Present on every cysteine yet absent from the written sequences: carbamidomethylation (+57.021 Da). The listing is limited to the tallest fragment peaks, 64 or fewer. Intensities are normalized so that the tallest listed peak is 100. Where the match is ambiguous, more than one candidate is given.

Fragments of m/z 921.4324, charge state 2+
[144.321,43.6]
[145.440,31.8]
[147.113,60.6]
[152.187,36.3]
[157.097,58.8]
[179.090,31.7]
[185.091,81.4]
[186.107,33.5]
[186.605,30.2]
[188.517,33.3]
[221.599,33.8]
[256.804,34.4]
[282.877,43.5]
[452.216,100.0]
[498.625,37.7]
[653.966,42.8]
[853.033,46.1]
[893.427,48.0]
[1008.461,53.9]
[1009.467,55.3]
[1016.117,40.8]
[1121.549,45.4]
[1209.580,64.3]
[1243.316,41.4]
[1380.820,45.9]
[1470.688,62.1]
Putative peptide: SPSTGGFSLDDINVSSMK
ID confidence: good, 90%
Chemical formula: C77H124N20O30S; Precursor mass error: -0.6 ppm; Explained intensity: 41%; Bonds covered: 6 of 17; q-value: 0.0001; Protein's organism: Sparus aurata; Observed mass: 1840.850 Da; Order not fixed by the main ion series: S1-P2, S3-S8, D11-V14, S15-M17
Ions assigned: y1 at 147.113; a2 at 157.097; b2 at 185.091; y4 at 452.216; y8 at 893.427; y9 at 1008.461; y9+i at 1009.467; y10 at 1121.549

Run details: Sampled organism(s): Sparus aurata. Sample details: material: skin mucus; treatment: hypoxia. The sample was digested using trypsin. The spectra were recorded on Q Exactive.